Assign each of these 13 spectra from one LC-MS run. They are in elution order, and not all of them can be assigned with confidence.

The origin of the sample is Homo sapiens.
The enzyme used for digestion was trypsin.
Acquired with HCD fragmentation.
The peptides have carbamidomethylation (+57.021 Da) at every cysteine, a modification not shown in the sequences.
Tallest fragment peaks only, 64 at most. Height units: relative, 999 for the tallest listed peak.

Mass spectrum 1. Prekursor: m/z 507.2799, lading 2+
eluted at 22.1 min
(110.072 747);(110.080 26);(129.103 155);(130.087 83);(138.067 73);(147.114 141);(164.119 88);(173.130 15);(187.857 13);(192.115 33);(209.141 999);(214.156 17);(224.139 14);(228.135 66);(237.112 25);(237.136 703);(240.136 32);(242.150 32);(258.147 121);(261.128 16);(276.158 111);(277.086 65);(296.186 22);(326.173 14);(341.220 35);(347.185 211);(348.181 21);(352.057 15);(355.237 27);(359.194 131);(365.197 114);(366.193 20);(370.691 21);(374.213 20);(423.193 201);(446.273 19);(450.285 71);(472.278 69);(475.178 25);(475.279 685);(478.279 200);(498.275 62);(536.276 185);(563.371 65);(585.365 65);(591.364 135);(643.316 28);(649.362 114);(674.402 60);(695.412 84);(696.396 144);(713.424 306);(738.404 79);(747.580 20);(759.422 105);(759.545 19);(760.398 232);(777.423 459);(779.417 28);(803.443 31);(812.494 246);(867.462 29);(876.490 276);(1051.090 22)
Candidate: HVQIIM[Oxidation]EK
Estimated confidence: very high, 99%
Elemental formula: C44H76N12O13S | Cleavages seen: 7 of 7
Annotated peaks:
- 147.114: y(1)
- 276.158: y(2)
- 423.193: y(3)
- 536.276: y(4)
- 649.362: y(5)
- 777.423: y(6)
- 876.490: y(7)
- 237.136: b(2)
- 365.197: b(3)
- 478.279: b(4)
- 591.364: b(5)
- 296.186: b(5)^2
- 738.404: b(6)
- 129.103: y(1)-H2O
- 130.087: y(1)-NH3
- 258.147: y(2)-H2O
- 359.194: y(3)-CH4SO
- 472.278: y(4)-CH4SO
- 585.365: y(5)-CH4SO
- 713.424: y(6)-CH4SO
- 760.398: y(6)-NH3
- 812.494: y(7)-CH4SO
- 347.185: b(3)-H2O
- 674.402: b(6)-CH4SO
- 803.443: b(7)-CH4SO
- 209.141: a(2)
- 450.285: a(4)
- 563.371: a(5)
- 475.279: prec-CH4SO^2
- 498.275: prec-H2O^2
- 214.156: internal-QI-CO
- 228.135: internal-VQ
- 242.150: internal-QI
- 261.128: internal-IM[Oxidation]
- 277.086: internal-M[Oxidation]E
- 341.220: internal-VQI
- 355.237: internal-QII
- 374.213: internal-IIM[Oxidation]
- 110.072: H immonium

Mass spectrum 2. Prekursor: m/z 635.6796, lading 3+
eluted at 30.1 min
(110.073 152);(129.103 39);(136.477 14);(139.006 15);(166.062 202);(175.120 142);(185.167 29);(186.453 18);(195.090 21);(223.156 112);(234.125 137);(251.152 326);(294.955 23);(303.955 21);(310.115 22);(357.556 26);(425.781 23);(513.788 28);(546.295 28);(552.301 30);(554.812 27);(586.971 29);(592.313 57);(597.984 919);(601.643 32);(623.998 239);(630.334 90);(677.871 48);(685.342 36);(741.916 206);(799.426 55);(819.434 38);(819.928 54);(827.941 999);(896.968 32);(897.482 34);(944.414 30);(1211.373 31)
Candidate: IHGDKVTEALRPFHER
Estimated confidence: high, 90%
Elemental formula: C84H133N27O24 | Cleavages seen: 7 of 15
Annotated peaks:
- 175.120: y(1)
- 685.342: y(5)
- 677.871: y(11)^2
- 741.916: y(12)^2
- 799.426: y(13)^2
- 827.941: y(14)^2
- 597.984: y(15)^3
- 251.152: b(2)
- 819.434: y(14)-NH3^2
- 223.156: a(2)
- 195.090: internal-HG
- 310.115: internal-HGD
- 110.073: H immonium

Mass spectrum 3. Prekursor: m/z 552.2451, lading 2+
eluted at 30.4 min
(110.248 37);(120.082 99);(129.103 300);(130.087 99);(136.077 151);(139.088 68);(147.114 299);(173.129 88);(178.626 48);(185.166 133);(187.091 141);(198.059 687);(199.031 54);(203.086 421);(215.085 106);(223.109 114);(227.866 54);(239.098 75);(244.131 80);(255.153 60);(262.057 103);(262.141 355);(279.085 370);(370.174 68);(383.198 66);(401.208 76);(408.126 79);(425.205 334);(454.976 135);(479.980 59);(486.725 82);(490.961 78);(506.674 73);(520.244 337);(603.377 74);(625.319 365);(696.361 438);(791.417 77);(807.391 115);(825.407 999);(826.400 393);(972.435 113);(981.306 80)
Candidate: MM[Oxidation]EASLYDK
Estimated confidence: very high, 98%
Elemental formula: C46H74N10O17S2 | Cleavages seen: 7 of 8
Annotated peaks:
- 147.114: y(1)
- 262.141: y(2)
- 425.205: y(3)
- 625.319: y(5)
- 696.361: y(6)
- 825.407: y(7)
- 972.435: y(8)
- 486.725: y(8)^2
- 279.085: b(2)
- 408.126: b(3)
- 129.103: y(1)-H2O
- 130.087: y(1)-NH3
- 244.131: y(2)-H2O
- 807.391: y(7)-H2O
- 215.085: b(2)-CH4SO
- 520.244: prec-CH4SO^2
- 401.208: internal-EASL
- 136.077: Y immonium

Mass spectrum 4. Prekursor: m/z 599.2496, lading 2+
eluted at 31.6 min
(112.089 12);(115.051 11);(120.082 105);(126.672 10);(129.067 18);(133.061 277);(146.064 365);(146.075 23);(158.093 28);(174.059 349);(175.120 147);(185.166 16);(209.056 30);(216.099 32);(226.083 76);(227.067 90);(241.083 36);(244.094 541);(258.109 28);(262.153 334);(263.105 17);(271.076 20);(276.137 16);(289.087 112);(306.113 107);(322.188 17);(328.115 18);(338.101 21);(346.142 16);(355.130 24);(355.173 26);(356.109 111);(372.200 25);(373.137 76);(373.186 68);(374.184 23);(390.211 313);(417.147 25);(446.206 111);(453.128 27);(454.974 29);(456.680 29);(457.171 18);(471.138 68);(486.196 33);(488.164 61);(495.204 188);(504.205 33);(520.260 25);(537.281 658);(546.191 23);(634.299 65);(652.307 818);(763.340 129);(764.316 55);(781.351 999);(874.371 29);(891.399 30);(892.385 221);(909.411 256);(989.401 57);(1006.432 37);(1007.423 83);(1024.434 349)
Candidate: [Carbamyl]-MNQEDFQSR
Estimated confidence: high, 90%
Elemental formula: C47H72N16O19S | Cleavages seen: 7 of 8
Annotated peaks:
- 175.120: y(1)
- 262.153: y(2)
- 390.211: y(3)
- 537.281: y(4)
- 652.307: y(5)
- 781.351: y(6)
- 909.411: y(7)
- 158.093: y(1)-NH3
- 372.200: y(3)-H2O
- 373.186: y(3)-NH3
- 634.299: y(5)-H2O
- 763.340: y(6)-H2O
- 764.316: y(6)-NH3
- 891.399: y(7)-H2O
- 892.385: y(7)-NH3
- 446.206: y(7)-H2O^2
- 1006.432: y(8)-NH3
- 216.099: internal-QS
- 258.109: internal-QE
- 263.105: internal-DF
- 276.137: internal-FQ
- 373.137: internal-QED
- 112.089: R-NH3 immonium
- 120.082: F immonium

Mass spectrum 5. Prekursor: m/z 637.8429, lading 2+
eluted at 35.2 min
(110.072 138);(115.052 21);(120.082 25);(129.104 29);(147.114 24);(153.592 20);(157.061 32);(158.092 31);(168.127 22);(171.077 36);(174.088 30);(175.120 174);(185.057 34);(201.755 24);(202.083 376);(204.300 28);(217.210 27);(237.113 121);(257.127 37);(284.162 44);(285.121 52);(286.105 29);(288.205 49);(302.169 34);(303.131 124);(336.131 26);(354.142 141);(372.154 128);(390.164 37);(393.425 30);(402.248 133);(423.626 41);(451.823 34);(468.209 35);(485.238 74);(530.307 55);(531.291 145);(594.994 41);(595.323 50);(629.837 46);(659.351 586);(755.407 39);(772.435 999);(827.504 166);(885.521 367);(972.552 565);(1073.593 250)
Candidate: SNTSLLQQ[Deamidated]NLR
Estimated confidence: low, 55%
Next best: SNTSLLQ[Deamidated]QNLR (low, 40%)
Positional isomers that this scan does not fully resolve.
Annotated peaks for the leading candidate:
- 175.120: y(1)
- 288.205: y(2)
- 402.248: y(3)
- 531.291: y(4)
- 659.351: y(5)
- 772.435: y(6)
- 885.521: y(7)
- 972.552: y(8)
- 1073.593: y(9)
- 202.083: b(2)
- 303.131: b(3)
- 390.164: b(4)
- 158.092: y(1)-NH3
- 755.407: y(6)-NH3
- 185.057: b(2)-NH3
- 285.121: b(3)-H2O
- 286.105: b(3)-NH3
- 372.154: b(4)-H2O
- 485.238: b(5)-H2O
- 174.088: a(2)

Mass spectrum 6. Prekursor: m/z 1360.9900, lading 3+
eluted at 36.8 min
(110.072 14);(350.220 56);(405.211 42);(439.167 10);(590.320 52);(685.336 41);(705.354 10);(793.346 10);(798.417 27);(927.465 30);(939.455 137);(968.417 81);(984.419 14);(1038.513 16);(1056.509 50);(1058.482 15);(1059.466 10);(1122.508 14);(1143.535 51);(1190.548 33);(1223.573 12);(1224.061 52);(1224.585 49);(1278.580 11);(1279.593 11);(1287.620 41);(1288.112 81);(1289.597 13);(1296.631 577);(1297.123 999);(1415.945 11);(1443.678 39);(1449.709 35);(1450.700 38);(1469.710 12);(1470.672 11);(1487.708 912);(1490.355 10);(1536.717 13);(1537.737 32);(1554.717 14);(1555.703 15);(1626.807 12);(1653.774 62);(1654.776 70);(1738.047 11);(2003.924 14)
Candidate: FWYCRLSPNHKVLHYGDLEESPQGEVPHDSLQDK
Estimated confidence: high, 90%
Elemental formula: C182H266N50O56S | Cleavages seen: 9 of 33
Annotated peaks:
- 590.320: y(5)
- 705.354: y(6)
- 939.455: y(8)
- 1038.513: y(9)
- 1449.709: y(13)
- 1536.717: y(14)
- 1190.548: y(21)^2
- 1296.631: y(23)^2
- 1224.585: b(9)
- 1287.620: y(23)-H2O^2
- 1288.112: y(23)-NH3^2
- 350.220: internal-VLH
- 110.072: H immonium
- 1297.123: y(23)^2 iso1

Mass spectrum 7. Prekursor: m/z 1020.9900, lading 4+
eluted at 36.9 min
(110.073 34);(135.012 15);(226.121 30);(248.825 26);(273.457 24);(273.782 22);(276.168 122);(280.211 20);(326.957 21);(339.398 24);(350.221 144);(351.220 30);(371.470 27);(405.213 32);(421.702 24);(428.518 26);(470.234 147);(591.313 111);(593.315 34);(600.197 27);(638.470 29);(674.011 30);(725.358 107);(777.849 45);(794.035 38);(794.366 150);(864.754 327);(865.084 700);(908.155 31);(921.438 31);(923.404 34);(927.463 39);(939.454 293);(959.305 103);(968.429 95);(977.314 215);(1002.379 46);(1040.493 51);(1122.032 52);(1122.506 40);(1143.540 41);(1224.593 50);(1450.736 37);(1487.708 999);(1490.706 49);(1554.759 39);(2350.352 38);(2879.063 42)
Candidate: FWYCRLSPNHKVLHYGDLEESPQGEVPHDSLQDK
Estimated confidence: low, 60%
Annotated peaks:
- 421.702: y(7)^2
- 939.454: y(8)
- 470.234: y(8)^2
- 1224.593: y(11)
- 725.358: y(13)^2
- 1040.493: y(19)^2
- 1122.032: y(20)^2
- 794.035: y(21)^3
- 864.754: y(23)^3
- 921.438: y(8)-H2O
- 350.221: internal-VLH
- 110.073: H immonium
- 865.084: y(23)^3 iso1

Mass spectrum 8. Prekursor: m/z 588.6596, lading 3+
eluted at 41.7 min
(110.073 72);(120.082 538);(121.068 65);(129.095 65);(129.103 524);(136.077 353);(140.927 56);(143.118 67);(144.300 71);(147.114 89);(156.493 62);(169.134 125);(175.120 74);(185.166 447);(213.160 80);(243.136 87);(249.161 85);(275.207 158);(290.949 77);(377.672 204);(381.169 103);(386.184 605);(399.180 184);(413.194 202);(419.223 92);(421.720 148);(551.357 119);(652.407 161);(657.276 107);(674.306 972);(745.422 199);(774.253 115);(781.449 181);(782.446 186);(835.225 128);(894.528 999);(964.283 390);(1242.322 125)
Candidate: FQHFNPVLETYIKK
Estimated confidence: very high, 99%
Elemental formula: C85H126N20O21 | Cleavages seen: 9 of 13
Annotated peaks:
- 147.114: y(1)
- 275.207: y(2)
- 551.357: y(4)
- 652.407: y(5)
- 781.449: y(6)
- 894.528: y(7)
- 413.194: b(3)
- 674.306: b(5)
- 386.184: b(6)^2
- 129.103: y(1)-H2O
- 657.276: b(5)-NH3
- 377.672: b(6)-NH3^2
- 185.166: internal-VL-CO
- 213.160: internal-VL
- 243.136: internal-LE
- 399.180: internal-HFN
- 110.073: H immonium
- 120.082: F immonium
- 136.077: Y immonium

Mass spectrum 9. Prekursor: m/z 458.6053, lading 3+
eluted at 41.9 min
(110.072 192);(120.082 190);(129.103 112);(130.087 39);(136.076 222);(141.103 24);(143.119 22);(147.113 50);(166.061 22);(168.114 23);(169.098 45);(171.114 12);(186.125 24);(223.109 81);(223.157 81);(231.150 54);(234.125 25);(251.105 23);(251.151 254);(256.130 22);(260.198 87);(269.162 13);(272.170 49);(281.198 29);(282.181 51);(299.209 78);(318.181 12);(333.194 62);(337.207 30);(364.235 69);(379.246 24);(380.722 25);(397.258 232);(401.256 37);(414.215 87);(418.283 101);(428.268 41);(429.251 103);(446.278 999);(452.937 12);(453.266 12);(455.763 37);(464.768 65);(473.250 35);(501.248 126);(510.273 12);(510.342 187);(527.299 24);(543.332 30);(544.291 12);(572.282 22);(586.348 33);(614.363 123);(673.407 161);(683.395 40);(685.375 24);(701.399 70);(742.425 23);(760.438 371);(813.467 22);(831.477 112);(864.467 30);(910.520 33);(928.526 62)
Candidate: KGIFPASYIHLK
Estimated confidence: very high, 99%
Elemental formula: C67H104N16O15 | Cleavages seen: 10 of 11
Annotated peaks:
- 147.113: y(1)
- 260.198: y(2)
- 397.258: y(3)
- 510.342: y(4)
- 673.407: y(5)
- 337.207: y(5)^2
- 760.438: y(6)
- 380.722: y(6)^2
- 831.477: y(7)
- 928.526: y(8)
- 464.768: y(8)^2
- 186.125: b(2)
- 299.209: b(3)
- 446.278: b(4)
- 543.332: b(5)
- 272.170: b(5)^2
- 614.363: b(6)
- 701.399: b(7)
- 864.467: b(8)
- 129.103: y(1)-H2O
- 130.087: y(1)-NH3
- 379.246: y(3)-H2O
- 742.425: y(6)-H2O
- 813.467: y(7)-H2O
- 910.520: y(8)-H2O
- 455.763: y(8)-H2O^2
- 168.114: b(2)-H2O
- 169.098: b(2)-NH3
- 281.198: b(3)-H2O
- 282.181: b(3)-NH3
- 141.103: b(3)-H2O^2
- 428.268: b(4)-H2O
- 429.251: b(4)-NH3
- 683.395: b(7)-H2O
- 418.283: a(4)
- 143.119: internal-GI-CO
- 171.114: internal-GI
- 223.109: internal-SY-CO
- 223.157: internal-IH-CO
- 251.105: internal-SY
- 251.151: internal-IH
- 256.130: internal-PAS
- 318.181: internal-GIF
- 364.235: internal-IHL
- 414.215: internal-YIH
- 501.248: internal-SYIH
- 527.299: internal-YIHL
- 110.072: H immonium
- 120.082: F immonium
- 136.076: Y immonium

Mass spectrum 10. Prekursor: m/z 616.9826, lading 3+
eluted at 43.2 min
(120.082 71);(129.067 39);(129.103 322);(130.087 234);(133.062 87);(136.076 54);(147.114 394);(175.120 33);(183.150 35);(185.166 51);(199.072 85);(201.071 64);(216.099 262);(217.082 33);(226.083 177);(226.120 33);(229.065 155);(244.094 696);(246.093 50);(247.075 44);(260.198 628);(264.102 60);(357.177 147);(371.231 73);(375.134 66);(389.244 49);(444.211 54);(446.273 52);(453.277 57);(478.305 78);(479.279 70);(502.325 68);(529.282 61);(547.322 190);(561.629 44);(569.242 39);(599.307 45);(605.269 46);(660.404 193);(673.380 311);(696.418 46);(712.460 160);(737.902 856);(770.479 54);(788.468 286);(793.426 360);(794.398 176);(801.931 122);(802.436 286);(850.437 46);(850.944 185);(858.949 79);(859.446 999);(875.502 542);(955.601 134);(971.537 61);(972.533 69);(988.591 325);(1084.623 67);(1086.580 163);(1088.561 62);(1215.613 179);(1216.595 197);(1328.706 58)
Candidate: MN[Deamidated]QEDFQSRPILELK
Estimated confidence: low, 55%
Next best: MNQ[Deamidated]EDFQSRPILELK (low, 40%)
Positional isomers that this scan does not fully resolve.
Annotated peaks for the leading candidate:
- 147.114: y(1)
- 260.198: y(2)
- 389.244: y(3)
- 502.325: y(4)
- 712.460: y(6)
- 955.601: y(8)
- 478.305: y(8)^2
- 673.380: y(11)^2
- 737.902: y(12)^2
- 801.931: y(13)^2
- 859.446: y(14)^2
- 247.075: b(2)
- 375.134: b(3)
- 569.242: b(9)^2
- 129.103: y(1)-H2O
- 130.087: y(1)-NH3
- 371.231: y(3)-H2O
- 793.426: y(13)-NH3^2
- 850.437: y(14)-H2O^2
- 850.944: y(14)-NH3^2
- 229.065: b(2)-H2O
- 216.099: internal-QS
- 244.094: internal-N[Deamidated]Q
- 120.082: F immonium

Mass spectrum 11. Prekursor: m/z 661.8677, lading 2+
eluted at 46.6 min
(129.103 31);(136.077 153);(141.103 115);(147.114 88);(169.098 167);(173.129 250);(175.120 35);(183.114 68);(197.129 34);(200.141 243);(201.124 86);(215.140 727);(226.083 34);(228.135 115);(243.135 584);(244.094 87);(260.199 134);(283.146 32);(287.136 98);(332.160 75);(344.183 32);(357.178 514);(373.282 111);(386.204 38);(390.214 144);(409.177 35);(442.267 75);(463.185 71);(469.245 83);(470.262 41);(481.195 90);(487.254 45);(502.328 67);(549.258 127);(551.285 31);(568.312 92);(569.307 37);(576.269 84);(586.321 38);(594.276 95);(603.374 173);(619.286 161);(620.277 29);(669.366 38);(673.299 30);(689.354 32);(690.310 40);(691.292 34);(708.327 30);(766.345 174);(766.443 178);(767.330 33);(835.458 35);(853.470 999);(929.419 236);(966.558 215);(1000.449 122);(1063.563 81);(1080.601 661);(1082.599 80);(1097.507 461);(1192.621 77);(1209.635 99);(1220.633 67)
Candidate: LQ[Deamidated]NLSYTEILK
Estimated confidence: very high, 99%
Elemental formula: C60H99N13O20 | Cleavages seen: 10 of 10
Annotated peaks:
- 147.114: y(1)
- 260.199: y(2)
- 373.282: y(3)
- 502.328: y(4)
- 603.374: y(5)
- 766.443: y(6)
- 853.470: y(7)
- 966.558: y(8)
- 1080.601: y(9)
- 1209.635: y(10)
- 243.135: b(2)
- 357.178: b(3)
- 470.262: b(4)
- 129.103: y(1)-H2O
- 835.458: y(7)-H2O
- 1063.563: y(9)-NH3
- 1192.621: y(10)-NH3
- 215.140: a(2)
- 442.267: a(4)
- 173.129: internal-LS-CO
- 183.114: internal-LS-H2O
- 200.141: internal-NL-CO
- 201.124: internal-LS
- 228.135: internal-NL
- 244.094: internal-Q[Deamidated]N
- 344.183: internal-TEI
- 481.195: internal-SYTE
- 136.077: Y immonium

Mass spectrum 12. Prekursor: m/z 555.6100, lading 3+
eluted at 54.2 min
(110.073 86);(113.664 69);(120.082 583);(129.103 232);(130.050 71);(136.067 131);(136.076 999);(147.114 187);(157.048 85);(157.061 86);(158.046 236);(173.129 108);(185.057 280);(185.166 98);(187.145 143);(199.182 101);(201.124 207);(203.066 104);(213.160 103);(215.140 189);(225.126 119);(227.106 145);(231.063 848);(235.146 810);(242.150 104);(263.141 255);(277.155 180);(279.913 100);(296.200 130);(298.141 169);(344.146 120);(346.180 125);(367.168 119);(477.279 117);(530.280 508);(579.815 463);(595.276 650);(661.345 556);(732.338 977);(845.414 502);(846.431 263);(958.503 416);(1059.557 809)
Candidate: N[Deamidated]DIYVTLIHGEFDK
Estimated confidence: high, 90%
Elemental formula: C76H113N17O25 | Cleavages seen: 9 of 13
Annotated peaks:
- 147.114: y(1)
- 595.276: y(5)
- 298.141: y(5)^2
- 732.338: y(6)
- 845.414: y(7)
- 958.503: y(8)
- 1059.557: y(9)
- 530.280: y(9)^2
- 579.815: y(10)^2
- 661.345: y(11)^2
- 231.063: b(2)
- 344.146: b(3)
- 129.103: y(1)-H2O
- 203.066: a(2)
- 173.129: internal-VT-CO
- 187.145: internal-TL-CO
- 201.124: internal-VT
- 215.140: internal-TL
- 235.146: internal-YV-CO
- 263.141: internal-YV
- 277.155: internal-IY
- 110.073: H immonium
- 120.082: F immonium
- 136.076: Y immonium

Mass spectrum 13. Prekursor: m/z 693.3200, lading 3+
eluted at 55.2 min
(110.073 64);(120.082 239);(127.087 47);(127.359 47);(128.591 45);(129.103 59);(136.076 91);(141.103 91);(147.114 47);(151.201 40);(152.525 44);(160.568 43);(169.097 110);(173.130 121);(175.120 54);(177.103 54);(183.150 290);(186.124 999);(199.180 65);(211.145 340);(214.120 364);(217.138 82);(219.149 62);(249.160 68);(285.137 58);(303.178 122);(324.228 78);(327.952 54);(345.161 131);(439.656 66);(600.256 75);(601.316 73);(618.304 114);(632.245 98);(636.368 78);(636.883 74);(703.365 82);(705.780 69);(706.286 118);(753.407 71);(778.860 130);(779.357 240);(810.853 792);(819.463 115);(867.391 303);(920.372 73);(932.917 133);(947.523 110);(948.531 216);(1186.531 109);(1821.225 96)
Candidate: NVMIPIFHDM[Oxidation]MDWEQR
Estimated confidence: low, 55%
Next best: NVMIPIFHDMM[Oxidation]DWEQR (low, 40%)
Positional isomers that this scan does not fully resolve.
Annotated peaks for the leading candidate:
- 175.120: y(1)
- 303.178: y(2)
- 618.304: y(4)
- 632.245: y(9)^2
- 705.780: y(10)^2
- 810.853: y(12)^2
- 867.391: y(13)^2
- 932.917: y(14)^2
- 214.120: b(2)
- 345.161: b(3)
- 186.124: a(2)
- 183.150: internal-IP-CO
- 211.145: internal-IP
- 285.137: internal-FH
- 324.228: internal-IPI
- 110.073: H immonium
- 120.082: F immonium
- 706.286: y(10)^2 iso1